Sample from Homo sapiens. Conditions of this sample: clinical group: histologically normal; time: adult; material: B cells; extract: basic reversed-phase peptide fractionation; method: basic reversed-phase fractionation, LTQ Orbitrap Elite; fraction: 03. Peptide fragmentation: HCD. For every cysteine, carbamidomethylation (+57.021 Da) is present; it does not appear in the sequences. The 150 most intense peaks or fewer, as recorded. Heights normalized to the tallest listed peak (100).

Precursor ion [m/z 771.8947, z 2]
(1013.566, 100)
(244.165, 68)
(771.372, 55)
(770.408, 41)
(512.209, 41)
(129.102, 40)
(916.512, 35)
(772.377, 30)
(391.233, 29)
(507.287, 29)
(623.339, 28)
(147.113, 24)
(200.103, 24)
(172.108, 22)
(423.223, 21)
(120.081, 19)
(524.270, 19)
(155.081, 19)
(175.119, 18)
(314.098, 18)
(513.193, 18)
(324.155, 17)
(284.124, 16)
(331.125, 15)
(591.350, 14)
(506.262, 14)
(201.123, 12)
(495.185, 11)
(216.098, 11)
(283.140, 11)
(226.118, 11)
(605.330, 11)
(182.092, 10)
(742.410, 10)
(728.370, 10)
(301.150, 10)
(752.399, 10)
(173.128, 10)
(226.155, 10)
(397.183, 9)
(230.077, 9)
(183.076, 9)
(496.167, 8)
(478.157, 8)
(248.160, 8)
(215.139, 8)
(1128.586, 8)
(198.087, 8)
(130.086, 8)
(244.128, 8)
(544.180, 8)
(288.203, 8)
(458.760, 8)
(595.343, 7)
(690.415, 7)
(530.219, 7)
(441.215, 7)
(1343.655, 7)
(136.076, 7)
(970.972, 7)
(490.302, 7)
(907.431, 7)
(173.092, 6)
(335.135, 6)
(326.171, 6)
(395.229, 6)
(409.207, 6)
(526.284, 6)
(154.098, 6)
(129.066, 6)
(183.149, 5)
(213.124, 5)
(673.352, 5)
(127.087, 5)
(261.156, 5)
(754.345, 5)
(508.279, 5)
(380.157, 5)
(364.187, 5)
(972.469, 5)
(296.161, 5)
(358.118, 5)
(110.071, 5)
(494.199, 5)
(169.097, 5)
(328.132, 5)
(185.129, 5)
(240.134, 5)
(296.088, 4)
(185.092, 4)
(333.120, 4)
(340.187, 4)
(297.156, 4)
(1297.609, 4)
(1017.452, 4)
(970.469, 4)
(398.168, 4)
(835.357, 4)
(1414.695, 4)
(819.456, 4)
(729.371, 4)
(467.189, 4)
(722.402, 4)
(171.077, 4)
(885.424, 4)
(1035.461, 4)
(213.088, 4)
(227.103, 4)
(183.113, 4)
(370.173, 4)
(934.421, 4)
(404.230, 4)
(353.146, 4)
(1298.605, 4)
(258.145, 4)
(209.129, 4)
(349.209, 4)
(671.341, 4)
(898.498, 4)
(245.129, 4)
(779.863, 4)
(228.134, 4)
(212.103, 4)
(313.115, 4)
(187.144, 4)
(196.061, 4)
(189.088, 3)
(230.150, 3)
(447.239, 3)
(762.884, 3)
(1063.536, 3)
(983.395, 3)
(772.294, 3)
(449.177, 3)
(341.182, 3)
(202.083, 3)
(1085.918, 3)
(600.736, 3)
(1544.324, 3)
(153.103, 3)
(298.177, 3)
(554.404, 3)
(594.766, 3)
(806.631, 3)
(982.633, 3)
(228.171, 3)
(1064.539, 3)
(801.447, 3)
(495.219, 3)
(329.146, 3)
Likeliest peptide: QATNDPPEVTVFPK
Reliability: firm, 99%
Modified residues: none
Theoretical neutral mass: 1541.7726 Da
Bond coverage: 12 of 13
Taxon: Homo sapiens
Explained peaks:
120.081	F immonium
129.102	y1-H2O
130.086	y1-NH3
147.113	y1
155.081	int. AT-H2O
172.108	a2
173.092	int. AT
173.128	int. VT-CO
182.092	b2-H2O
183.076	b2-NH3
183.113	int. VT-H2O
185.092	int. DP-CO
198.087	int. TN-H2O
200.103	b2
201.123	int. VT
202.083	int. ND-CO
213.088	int. DP
216.098	int. TN
226.155	y2-H2O
227.103	int. PE
230.077	int. ND
244.165	y2
245.129	int. FP
283.140	b3-H2O
284.124	b3-NH3
301.150	b3
313.115	int. TND-H2O
324.155	int. PPE
326.171	int. PEV
331.125	int. TND
391.233	y3
397.183	b4-H2O
398.168	b4-NH3
423.223	int. PPEV
458.760	y8^2
490.302	y4
507.287	y9^2
512.209	b5-H2O
513.193	b5-NH3
524.270	int. PPEVT
526.284	int. PEVTV
530.219	b5
591.350	y5
623.339	int. PPEVTV
673.352	int. PEVTVF
690.415	y6
762.884	parent-H2O^2
801.447	y7-H2O
819.456	y7
835.357	b8-H2O
898.498	y8-H2O
916.512	y8
934.421	b9-H2O
1013.566	y9
1128.586	y10